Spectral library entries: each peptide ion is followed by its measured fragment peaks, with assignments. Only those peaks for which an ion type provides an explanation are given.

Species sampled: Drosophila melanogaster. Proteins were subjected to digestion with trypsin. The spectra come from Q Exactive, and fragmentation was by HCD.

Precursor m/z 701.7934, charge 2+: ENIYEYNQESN
```text
101.072; 134 = imm(Q),
102.055; 170 = a1,
133.061; 972 = y1,
136.076; 833 = imm(Y),
202.083; 130 = y2-H2O,
203.066; 481 = y2-NH3,
216.098; 76 = a2,
220.093; 559 = y2,
226.082; 633 = b2-H2O,
228.134; 69 = internal NI,
230.114; 64 = internal QE-CO,
243.109; 330 = internal NQ,
244.092; 999 = b2,
249.160; 78 = internal IY-CO,
258.106; 169 = internal QE,
265.118; 117 = internal YE-CO,
277.155; 68 = internal IY,
278.113; 139 = internal YN,
293.112; 361 = internal YE,
331.125; 122 = y3-H2O,
339.166; 296 = b3-H2O,
357.177; 368 = b3,
372.154; 149 = internal NQE,
389.146; 140 = internal EYN-H2O,
406.173; 104 = internal YNQ,
407.158; 86 = internal EYN,
456.177; 102 = internal YEY,
459.181; 115 = y4-H2O,
502.225; 101 = b4-H2O,
520.237; 111 = b4,
632.256; 83 = b5-NH3,
649.282; 77 = b5,
812.348; 74 = b6
```
Confidence in the match: high

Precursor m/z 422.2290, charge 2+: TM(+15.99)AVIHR
```text
72.081; 330 = imm(V),
74.060; 549 = a1,
86.097; 533 = imm(L/I),
110.071; 930 = imm(H),
175.119; 999 = y1,
185.091; 604 = b2-CH4SO,
249.090; 426 = b2,
295.152; 136 = y2-NH3,
312.177; 387 = y2,
320.125; 253 = b3,
408.239; 125 = y3-NH3,
425.260; 486 = y3,
524.329; 453 = y4,
595.367; 953 = y5
```
Confidence in the match: high

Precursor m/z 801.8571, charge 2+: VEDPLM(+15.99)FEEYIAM
```text
120.080; 367 = imm(F),
136.075; 999 = imm(Y),
150.058; 735 = y1,
201.123; 220 = a2,
221.095; 522 = y2,
229.117; 150 = b2,
344.144; 142 = b3,
358.177; 379 = internal PLM(+15.99),
406.160; 184 = internal FEE,
424.155; 148 = internal M(+15.99)FE,
473.202; 599 = internal DPLM(+15.99),
505.249; 117 = internal PLM(+15.99)F,
634.289; 153 = internal PLM(+15.99)FE,
701.315; 268 = b6,
848.391; 197 = b7,
977.435; 173 = b8,
1106.462; 362 = b9,
1269.538; 204 = b10
```
Confidence in the match: high

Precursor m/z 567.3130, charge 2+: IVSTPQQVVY
```text
84.045; 181 = imm(Q-NH3),
86.097; 821 = imm(L/I),
101.071; 205 = imm(Q),
136.076; 999 = imm(Y),
182.081; 794 = y1,
185.165; 721 = a2,
213.159; 422 = b2,
263.139; 273 = y2-H2O,
281.149; 263 = y2,
282.181; 55 = b3-H2O,
300.190; 42 = b3,
327.205; 40 = internal QVV,
354.176; 681 = internal PQQ,
383.229; 152 = b4-H2O,
401.237; 60 = b4,
453.245; 386 = internal PQQV,
455.226; 64 = internal TPQQ,
552.314; 198 = internal PQQVV,
626.351; 100 = b6,
736.393; 82 = b7-H2O,
754.410; 162 = b7
```
Confidence in the match: high

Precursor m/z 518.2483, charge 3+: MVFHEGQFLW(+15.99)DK
```text
110.071; 723 = imm(H),
120.081; 999 = imm(F),
129.102; 282 = y1-H2O,
130.086; 201 = y1-NH3,
147.113; 299 = y1,
203.121; 915 = a2,
231.115; 133 = b2,
262.140; 478 = y2,
384.203; 236 = internal VFH,
414.177; 216 = internal FHE,
446.202; 836 = y3-H2O,
452.186; 100 = internal HEGQ,
464.214; 389 = y3,
513.243; 89 = internal VFHE,
577.297; 252 = y4,
588.278; 313 = y9(2+),
644.290; 112 = b5,
661.812; 96 = y10(2+),
724.366; 212 = y5,
829.363; 215 = b7,
909.446; 276 = y7,
976.438; 99 = b8,
1020.482; 110 = y8-H2O,
1038.487; 356 = y8
```
Confidence in the match: fairly high